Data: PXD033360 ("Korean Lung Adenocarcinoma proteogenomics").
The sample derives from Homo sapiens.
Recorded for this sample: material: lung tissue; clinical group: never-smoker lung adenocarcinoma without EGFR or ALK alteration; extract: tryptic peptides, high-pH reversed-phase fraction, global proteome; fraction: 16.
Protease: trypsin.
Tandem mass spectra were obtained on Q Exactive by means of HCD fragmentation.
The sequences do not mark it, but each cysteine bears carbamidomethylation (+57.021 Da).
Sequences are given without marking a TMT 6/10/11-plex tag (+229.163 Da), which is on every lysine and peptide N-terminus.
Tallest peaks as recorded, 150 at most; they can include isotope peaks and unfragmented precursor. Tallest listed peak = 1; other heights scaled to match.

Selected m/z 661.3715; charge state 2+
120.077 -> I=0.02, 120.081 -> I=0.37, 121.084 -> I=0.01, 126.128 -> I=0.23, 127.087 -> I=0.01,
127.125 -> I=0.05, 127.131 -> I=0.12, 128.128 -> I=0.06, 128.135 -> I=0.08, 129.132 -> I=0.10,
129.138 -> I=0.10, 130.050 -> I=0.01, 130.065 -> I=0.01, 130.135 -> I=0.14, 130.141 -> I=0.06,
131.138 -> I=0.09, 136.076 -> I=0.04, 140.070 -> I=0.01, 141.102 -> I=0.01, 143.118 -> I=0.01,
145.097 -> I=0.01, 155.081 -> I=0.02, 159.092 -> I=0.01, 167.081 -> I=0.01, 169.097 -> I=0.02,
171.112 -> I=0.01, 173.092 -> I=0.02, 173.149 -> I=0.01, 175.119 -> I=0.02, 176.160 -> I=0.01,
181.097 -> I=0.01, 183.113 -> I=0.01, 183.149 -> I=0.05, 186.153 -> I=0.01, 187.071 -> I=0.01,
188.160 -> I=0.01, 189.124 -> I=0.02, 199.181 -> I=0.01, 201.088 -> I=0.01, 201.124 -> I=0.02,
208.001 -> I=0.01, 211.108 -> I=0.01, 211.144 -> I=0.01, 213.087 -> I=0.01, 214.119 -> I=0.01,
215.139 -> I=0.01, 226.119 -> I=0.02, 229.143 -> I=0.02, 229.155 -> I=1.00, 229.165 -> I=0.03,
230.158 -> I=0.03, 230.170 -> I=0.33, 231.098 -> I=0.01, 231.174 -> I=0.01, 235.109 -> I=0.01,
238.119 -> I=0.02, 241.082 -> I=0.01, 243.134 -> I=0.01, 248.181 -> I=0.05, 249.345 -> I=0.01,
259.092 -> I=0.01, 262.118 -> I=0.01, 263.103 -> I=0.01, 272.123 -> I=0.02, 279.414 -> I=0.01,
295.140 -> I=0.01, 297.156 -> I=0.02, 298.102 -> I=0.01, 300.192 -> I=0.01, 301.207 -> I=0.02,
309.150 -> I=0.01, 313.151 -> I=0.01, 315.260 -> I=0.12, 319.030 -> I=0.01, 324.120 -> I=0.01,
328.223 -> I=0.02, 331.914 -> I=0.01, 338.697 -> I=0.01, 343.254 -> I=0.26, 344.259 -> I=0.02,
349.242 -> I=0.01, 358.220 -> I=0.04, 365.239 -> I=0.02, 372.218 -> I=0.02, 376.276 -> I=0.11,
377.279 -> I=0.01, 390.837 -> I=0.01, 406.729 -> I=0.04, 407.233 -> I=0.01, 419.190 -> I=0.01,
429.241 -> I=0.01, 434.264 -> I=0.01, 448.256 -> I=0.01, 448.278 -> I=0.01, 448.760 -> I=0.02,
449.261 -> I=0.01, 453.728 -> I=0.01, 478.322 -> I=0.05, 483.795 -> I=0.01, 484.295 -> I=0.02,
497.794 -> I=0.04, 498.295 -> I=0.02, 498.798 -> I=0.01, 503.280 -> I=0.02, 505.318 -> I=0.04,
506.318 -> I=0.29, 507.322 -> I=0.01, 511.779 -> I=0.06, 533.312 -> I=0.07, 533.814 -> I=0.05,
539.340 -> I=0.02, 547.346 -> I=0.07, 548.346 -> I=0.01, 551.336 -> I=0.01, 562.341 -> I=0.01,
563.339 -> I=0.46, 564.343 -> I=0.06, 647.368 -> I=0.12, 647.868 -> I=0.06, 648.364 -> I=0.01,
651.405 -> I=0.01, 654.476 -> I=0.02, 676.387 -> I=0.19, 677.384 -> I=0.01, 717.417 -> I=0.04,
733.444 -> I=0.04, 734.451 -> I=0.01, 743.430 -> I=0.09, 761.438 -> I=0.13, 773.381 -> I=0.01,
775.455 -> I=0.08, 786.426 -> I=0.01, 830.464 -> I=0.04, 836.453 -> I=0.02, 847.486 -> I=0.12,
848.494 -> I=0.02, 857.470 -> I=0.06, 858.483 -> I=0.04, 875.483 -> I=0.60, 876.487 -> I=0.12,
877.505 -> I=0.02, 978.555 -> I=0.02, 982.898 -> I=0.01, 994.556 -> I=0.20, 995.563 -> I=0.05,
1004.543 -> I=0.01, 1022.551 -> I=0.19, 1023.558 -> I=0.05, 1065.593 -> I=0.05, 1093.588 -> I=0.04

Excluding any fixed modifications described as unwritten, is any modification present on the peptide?
No, none to report.

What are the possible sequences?
1) LYGPTNFAPI - firm, 99%

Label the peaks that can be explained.
y2	229.155
b6	875.483
b3	563.339
imm. F	120.081
whole tag	230.170
b2	506.318
b1	343.254
reporter	126.128
a7	994.556
b7	1022.551
reporter	130.135
b5	761.438
a6	847.486
reporter	127.131
a1	315.260
b6 isotope	876.487
reporter	129.132
reporter	129.138
reporter	131.138
b5-H2O	743.430
reporter	128.135
b3 isotope	564.343
reporter	130.141
b6-H2O	857.470
reporter	128.128
b7 isotope	1023.558
a8	1065.593
reporter	127.125
a7 isotope	995.563
a2	478.322
imm. Y	136.076
a5	733.444
b8	1093.588
y2 isotope	230.158
internal GP	155.081
internal AP	169.097
a6 isotope	848.494
b1 isotope	344.259
b7-H2O	1004.543
internal PTN	313.151
internal PTN-H2O	295.140
internal YGPT	419.190
b2 isotope	507.322
a5 isotope	734.451
y2-H2O	211.144
y3	300.192
whole tag isotope	231.174
imm. F isotope	121.084
internal GP-CO	127.087
internal AP-CO	141.102
internal NF	262.118

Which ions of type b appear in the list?
b1, b2, b3, b5, b6, b7 and b8.

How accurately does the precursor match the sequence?
Using the theoretical m/z of 661.3713, one obtains an error of +0.3 ppm.

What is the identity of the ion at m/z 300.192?
m/z 300.192, ion y3, the last 3 residues (API), charge 1+.